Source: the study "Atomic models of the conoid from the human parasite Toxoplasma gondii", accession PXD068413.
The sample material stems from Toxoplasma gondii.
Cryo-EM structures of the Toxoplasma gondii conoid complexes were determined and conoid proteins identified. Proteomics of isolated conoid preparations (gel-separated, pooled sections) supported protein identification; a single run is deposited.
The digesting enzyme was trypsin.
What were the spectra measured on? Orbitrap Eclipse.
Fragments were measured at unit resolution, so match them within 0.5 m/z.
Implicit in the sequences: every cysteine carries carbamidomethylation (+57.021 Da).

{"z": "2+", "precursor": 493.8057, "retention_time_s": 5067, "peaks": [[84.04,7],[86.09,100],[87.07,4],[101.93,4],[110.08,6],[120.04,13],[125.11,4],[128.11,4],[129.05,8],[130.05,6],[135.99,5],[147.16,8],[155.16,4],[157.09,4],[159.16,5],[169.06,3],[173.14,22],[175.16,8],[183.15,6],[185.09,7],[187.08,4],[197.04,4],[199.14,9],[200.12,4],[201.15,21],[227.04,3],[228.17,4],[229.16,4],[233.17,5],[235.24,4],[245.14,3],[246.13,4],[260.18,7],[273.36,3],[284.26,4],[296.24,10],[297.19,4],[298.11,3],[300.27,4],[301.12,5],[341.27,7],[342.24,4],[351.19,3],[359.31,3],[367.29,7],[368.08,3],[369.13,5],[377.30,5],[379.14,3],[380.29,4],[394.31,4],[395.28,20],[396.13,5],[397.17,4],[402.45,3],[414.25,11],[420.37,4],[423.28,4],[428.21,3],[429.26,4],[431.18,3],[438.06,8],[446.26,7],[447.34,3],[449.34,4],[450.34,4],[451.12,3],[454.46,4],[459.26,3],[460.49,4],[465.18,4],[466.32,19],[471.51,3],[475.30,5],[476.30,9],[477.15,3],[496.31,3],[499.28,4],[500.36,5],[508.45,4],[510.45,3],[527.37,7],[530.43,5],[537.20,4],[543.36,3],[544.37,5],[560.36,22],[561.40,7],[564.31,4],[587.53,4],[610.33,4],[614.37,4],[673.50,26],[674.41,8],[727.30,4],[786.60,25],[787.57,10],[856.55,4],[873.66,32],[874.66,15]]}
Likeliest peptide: LSLINWLK
Match probability: 99%
Not ruled out: n/a
Formula: C48H79N11O11; Share of listed intensity explained: 31%; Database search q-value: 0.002; Measured neutral mass: 985.597 Da
Annotation: 147.16: y1, 260.18: y2, 446.26: y3, 560.36: y4, 673.50: y5, 786.60: y6, 873.66: y7, 201.15: b2, 183.15: b2-H2O, 296.24: b3-H2O, 173.14: a2, 159.16: immonium W, 561.40: y4 M+1, 674.41: y5 M+1, 787.57: y6 M+1, 874.66: y7 M+1